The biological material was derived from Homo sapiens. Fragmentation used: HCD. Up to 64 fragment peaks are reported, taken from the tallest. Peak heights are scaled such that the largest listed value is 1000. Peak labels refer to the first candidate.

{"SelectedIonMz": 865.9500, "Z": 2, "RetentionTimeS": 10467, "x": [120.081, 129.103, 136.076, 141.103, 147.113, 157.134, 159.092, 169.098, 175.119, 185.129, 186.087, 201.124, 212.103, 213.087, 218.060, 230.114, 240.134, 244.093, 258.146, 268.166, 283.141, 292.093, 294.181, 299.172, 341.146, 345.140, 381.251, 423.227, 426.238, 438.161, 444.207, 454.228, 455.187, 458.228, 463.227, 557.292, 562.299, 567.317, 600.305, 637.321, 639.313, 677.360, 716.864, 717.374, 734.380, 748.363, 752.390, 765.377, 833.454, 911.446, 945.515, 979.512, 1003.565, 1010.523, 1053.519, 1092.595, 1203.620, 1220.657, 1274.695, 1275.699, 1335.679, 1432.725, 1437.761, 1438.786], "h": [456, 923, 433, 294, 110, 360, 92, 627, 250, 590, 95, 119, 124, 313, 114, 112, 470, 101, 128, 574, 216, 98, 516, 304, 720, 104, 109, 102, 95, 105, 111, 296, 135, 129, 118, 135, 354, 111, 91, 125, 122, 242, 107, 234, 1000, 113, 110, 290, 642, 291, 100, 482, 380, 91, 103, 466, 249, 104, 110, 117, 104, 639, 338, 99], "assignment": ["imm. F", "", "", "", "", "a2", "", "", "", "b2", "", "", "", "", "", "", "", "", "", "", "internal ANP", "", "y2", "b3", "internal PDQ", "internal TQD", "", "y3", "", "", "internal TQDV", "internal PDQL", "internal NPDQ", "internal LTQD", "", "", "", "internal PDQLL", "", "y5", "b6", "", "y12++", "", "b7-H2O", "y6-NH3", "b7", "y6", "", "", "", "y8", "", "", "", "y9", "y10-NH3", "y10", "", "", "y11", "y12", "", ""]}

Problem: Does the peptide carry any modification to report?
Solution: The answer is no.

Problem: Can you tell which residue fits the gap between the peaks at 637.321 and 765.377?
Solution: It works out to 128.056, which fits glutamine (Q) (residue mass 128.059).

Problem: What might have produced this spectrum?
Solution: IANPDQLLTQDVEKF
Posterior probability: 0.99

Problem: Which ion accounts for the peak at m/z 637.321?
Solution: The peak at m/z 637.321 is assigned to y5, which represents the last 5 residues (DVEKF), charge 1+.